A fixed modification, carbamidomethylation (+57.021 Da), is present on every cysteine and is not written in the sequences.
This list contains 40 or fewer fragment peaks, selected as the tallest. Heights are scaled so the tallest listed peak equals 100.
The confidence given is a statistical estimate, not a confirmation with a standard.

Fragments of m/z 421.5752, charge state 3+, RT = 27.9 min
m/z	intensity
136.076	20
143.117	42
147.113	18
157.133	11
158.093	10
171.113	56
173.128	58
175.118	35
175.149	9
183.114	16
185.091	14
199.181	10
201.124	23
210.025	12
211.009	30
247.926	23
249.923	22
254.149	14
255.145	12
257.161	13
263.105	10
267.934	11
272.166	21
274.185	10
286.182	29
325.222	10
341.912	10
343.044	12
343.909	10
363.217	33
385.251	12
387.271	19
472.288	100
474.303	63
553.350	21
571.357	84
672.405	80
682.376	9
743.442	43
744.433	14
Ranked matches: {"LKFDTSPSIVR": 0.99}
Molecular formula: C57H95N15O17; Calculated mass: 1261.7030 Da; Error: +0.6 ppm; Intensity explained: 27%; Residues whose order the peaks leave open: L1-S6
Peak assignments: 571.36 [y5] | 474.30 [y4] | 175.12 [y1] | 286.18 [y5++] | 553.35 [y5-H2O] | 387.27 [y3] | 257.16 [y2-NH3] | 274.19 [y2] | 158.09 [y1-NH3]

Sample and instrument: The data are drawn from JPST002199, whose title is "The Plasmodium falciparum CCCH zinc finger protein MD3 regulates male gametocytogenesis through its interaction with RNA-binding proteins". Protease: trypsin. Note that fragmentation was by HCD.